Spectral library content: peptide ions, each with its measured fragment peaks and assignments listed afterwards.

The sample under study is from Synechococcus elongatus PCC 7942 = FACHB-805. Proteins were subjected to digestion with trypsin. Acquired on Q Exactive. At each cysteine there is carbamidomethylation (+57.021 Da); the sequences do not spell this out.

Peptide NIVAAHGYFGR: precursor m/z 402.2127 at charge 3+
110.072: 100 H immonium
112.087: 5 R-NH3 immonium
113.108: 2
115.087: 7 int(AA-CO)
116.071: 3
120.081: 16 F immonium
136.076: 11 Y immonium
136.087: 3
138.066: 3
138.091: 2
141.102: 21
143.081: 3 int(AA)
143.118: 10 int(VA-CO)
155.118: 26
156.077: 6
157.133: 3
158.093: 6 y(1)-NH3
166.061: 3
166.086: 8
168.139: 4
171.113: 17 int(VA)
172.108: 2
175.119: 14 y(1)
181.108: 11 int(AH-CO)
183.113: 20
185.165: 6 int(IV-CO)
192.077: 6
193.097: 7 int(GY-CO)
195.088: 9 int(HG)
200.139: 67 a(2)
209.103: 18 int(AH)
213.160: 3 int(IV)
215.114: 5 y(2)-NH3
221.092: 4 int(GY)
228.134: 6 b(2)
232.140: 6 y(2)
237.645: 2
262.129: 7
265.154: 9
266.125: 4 int(AHG)
272.647: 7
280.140: 6 int(AAH)
286.644: 3
293.149: 2
340.140: 3
351.213: 3
359.674: 4
362.181: 8 y(3)-NH3
367.526: 2
368.680: 65 y(6)(2+)
379.209: 17 y(3)
386.680: 15
404.198: 11 y(7)(2+)
422.199: 3
430.712: 2
435.222: 3
439.717: 17 y(8)(2+)
489.251: 7 y(9)(2+)
542.272: 13 y(4)
599.293: 83 y(5)
736.352: 18 y(6)
807.388: 10 y(7)
878.427: 4 y(8)
888.403: 3
Estimated probability: 99%

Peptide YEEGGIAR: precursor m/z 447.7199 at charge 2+
101.071: 3
102.055: 6 E immonium
110.072: 25
112.087: 3 R-NH3 immonium
114.066: 2
115.087: 2
116.071: 2
119.049: 6
120.081: 3
129.066: 1
129.102: 4
130.086: 3
136.076: 100 Y immonium
143.118: 2 int(GI-CO)
147.044: 3
147.113: 3
149.023: 4
149.045: 2
158.092: 5 y(1)-NH3
167.055: 8
168.055: 2
169.052: 2
169.061: 2
171.113: 3 int(GI)
173.128: 2
175.119: 23 y(1)
181.097: 2
183.113: 3
186.123: 2
199.108: 2
202.086: 8
220.097: 2
223.064: 1
225.043: 2
228.134: 2 int(GGI)
229.129: 5 y(2)-NH3
235.119: 15
244.093: 2 int(EGG)
246.156: 6 y(2)
247.107: 2
265.118: 32 a(2)
293.113: 7 b(2)
311.170: 3
329.181: 2
339.166: 2
344.994: 2
357.177: 2 int(EGGI)
359.028: 5
360.028: 5
361.025: 21
416.261: 4 y(4)
439.235: 2
460.250: 2
473.283: 20 y(5)
559.318: 2
584.315: 6 y(6)-H2O
585.301: 2 y(6)-NH3
602.325: 32 y(6)
642.358: 3
660.367: 4
713.356: 4 y(7)-H2O
731.367: 12 y(7)
755.286: 2
757.419: 8
Estimated probability: 99%